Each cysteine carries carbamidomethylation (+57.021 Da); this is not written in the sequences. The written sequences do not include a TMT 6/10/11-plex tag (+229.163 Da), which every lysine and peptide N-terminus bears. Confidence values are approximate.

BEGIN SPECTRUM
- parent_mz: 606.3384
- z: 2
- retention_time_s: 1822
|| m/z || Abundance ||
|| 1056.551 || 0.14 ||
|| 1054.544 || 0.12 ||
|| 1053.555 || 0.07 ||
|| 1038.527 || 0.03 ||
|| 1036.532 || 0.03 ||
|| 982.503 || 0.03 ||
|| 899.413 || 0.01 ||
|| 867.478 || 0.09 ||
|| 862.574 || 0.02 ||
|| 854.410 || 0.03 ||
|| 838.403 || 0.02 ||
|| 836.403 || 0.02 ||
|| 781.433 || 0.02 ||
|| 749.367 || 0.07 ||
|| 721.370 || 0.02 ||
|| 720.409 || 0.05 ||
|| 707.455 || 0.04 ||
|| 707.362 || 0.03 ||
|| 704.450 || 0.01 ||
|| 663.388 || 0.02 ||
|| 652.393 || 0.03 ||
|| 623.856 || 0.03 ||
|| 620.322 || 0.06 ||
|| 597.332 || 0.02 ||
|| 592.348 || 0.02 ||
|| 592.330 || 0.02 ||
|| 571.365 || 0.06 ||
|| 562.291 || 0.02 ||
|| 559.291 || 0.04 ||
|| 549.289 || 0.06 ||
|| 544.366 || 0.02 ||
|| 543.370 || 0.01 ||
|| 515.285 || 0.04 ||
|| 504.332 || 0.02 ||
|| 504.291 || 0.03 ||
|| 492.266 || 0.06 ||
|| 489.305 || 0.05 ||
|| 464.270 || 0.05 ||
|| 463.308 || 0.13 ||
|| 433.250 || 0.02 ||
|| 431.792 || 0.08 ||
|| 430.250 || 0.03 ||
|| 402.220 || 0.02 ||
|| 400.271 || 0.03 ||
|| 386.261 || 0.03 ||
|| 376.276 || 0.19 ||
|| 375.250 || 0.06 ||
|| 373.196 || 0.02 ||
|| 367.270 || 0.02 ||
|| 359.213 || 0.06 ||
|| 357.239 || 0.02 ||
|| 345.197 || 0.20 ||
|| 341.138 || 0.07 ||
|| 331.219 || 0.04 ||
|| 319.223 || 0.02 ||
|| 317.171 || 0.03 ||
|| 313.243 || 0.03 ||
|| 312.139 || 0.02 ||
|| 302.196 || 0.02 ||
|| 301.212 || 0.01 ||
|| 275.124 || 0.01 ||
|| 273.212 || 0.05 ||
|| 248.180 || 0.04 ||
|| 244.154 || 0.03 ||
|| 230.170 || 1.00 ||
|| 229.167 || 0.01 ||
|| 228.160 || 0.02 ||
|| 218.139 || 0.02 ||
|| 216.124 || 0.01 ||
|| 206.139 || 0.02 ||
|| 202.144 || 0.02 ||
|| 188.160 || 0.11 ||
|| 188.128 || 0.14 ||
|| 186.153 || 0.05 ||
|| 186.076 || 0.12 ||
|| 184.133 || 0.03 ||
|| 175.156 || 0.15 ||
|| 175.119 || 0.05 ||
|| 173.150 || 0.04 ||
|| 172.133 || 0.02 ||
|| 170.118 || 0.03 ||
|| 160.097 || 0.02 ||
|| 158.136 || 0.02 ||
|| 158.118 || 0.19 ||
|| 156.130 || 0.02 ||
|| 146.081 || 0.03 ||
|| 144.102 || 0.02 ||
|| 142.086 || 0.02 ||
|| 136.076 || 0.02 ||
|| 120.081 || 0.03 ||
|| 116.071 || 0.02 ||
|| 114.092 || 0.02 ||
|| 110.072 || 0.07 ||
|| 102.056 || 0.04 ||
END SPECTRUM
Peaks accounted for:
y1 376.28
y2 463.31
y3 592.35
y4 663.39
y5 720.41
y6 867.48
b1 345.20
b2 492.27
b3 549.29
b4 620.32
b5 749.37
b6 836.40
a2 464.27
a4 592.33
a5 721.37
parent-H2O^2 597.33
imm E 102.06
imm F 120.08
tag ion 230.17
Likeliest peptide: DFGAESK (prob. 99%)
Chemical formula: C48[13C]8H88N10[15N]2O17 | Backbone bonds with an ion: 6 of 6 | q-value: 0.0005 | Source protein: Serine/threonine-protein kinase SMG1 (Smg1, Q8BKX6) | Species: Mus musculus | Measured neutral mass: 1210.662 Da

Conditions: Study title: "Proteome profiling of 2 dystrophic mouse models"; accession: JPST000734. In terms of species, the sample is from Mus musculus. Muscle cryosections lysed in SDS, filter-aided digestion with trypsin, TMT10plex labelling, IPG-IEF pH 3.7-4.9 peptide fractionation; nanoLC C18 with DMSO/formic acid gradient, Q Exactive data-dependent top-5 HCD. Sample conditions: strain: C57BL/6 background; material: tibialis anterior muscle; health: mixed: healthy and Duchenne muscular dystrophy models; time: 16 weeks of age; multiplexed genotypes: wild type, mdx, mdx52 (3 mice each); fraction: IEF fraction 34. Proteolytic enzyme: trypsin. Instrument: Q Exactive (fragmentation by HCD).